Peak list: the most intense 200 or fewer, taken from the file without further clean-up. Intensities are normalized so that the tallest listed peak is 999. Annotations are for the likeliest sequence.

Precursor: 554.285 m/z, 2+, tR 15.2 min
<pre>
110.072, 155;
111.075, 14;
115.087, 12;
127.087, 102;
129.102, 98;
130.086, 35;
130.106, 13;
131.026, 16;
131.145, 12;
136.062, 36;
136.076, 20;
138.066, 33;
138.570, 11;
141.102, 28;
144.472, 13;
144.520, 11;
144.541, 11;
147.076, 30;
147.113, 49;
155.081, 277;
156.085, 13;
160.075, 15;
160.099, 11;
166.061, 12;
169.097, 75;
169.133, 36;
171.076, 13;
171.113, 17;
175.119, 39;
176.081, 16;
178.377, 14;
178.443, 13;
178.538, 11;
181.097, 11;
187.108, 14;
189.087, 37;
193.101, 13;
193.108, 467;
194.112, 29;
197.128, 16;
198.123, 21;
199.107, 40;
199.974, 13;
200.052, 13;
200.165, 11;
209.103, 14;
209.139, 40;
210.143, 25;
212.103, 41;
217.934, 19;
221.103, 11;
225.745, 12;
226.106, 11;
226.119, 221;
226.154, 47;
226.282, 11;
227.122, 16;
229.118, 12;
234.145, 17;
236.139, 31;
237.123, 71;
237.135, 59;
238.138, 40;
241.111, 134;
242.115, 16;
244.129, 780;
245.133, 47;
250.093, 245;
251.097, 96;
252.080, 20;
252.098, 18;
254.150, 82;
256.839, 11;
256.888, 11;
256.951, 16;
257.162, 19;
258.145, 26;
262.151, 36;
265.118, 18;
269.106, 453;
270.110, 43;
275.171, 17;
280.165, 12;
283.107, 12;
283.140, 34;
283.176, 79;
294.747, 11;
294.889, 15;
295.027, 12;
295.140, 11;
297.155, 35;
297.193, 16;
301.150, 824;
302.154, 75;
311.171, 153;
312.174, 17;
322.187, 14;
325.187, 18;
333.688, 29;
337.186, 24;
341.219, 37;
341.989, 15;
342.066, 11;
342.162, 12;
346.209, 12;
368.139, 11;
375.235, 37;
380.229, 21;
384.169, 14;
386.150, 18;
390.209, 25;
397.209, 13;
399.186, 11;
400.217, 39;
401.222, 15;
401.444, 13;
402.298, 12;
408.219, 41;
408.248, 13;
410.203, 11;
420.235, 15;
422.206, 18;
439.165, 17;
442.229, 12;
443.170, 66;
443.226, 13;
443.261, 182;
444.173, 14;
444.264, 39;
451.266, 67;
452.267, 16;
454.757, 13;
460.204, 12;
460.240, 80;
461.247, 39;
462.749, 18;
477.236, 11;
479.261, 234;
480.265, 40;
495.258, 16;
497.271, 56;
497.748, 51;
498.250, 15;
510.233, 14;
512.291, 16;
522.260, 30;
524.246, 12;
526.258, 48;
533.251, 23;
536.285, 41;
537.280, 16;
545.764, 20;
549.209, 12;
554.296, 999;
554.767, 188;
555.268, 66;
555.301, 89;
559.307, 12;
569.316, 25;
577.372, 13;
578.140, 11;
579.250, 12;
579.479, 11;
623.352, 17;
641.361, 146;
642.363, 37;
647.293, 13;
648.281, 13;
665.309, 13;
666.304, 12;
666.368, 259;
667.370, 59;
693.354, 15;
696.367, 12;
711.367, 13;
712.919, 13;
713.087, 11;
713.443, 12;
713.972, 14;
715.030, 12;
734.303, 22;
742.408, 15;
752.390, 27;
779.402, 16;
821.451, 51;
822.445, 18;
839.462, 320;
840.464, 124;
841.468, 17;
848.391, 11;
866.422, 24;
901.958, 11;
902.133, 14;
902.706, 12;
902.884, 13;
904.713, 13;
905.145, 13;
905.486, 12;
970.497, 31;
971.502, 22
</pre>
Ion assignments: 110.072 [H immonium], 111.075 [H immonium iso1], 129.102 [y1-18], 130.086 [y1-17], 130.106 [y1-18 iso1], 147.113 [y1], 241.111 [a2], 242.115 [a2 iso1], 257.162 [y2-18], 258.145 [y2-17], 269.106 [b2], 270.110 [b2 iso1], 275.171 [y2], 297.155 [internal-PAQ], 346.209 [y3], 397.209 [internal-PTPT], 420.235 [y8^2+], 443.261 [y4], 444.264 [y4 iso1], 477.236 [y9-17^2+], 495.258 [internal-PTPAQ], 623.352 [y6-18], 641.361 [y6], 642.363 [y6 iso1], 647.293 [b6-18], 665.309 [b6], 742.408 [y7], 821.451 [y8-18], 839.462 [y8], 840.464 [y8 iso1], 841.468 [y8 iso2], 970.497 [y9], 971.502 [y9 iso1]
Sequence: HMPTPTPAQK
Conf.: 99%
Modified residues: none
Formula: C48H78N14O14S
Calculated monoisotopic mass: 1106.5543 Da
Intensity explained: 21%
Backbone bonds with an ion: 8 of 9
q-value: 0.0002
Protein match: Uncharacterized protein (A0A0F7SK67)
Residues: 426-435
Protein's organism: Phaffia rhodozyma
Stretches of unproven order: P5-T6
Probable co-eluting peptide: TYM(+15.99)HVPTDK/2 at m/z 554.26, with 265.118 [b2], 460.240 [y4], 549.209 [b4], 559.307 [y5], 648.281 [b5], 696.367 [y6]

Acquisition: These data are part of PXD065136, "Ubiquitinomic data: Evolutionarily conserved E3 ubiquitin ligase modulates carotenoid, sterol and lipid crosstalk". The specimen is from Phaffia rhodozyma. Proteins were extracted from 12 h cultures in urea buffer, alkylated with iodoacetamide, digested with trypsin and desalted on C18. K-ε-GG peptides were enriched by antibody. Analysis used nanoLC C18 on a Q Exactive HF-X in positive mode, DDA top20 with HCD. Sample conditions: strain: CBS 6938; genotype: wild type; material: cells; time: 12 h culture; extract: K-ε-GG ubiquitin remnant peptide enrichment. Digestion: trypsin. Fragment spectra were generated by HCD and measured on Q Exactive HF-X.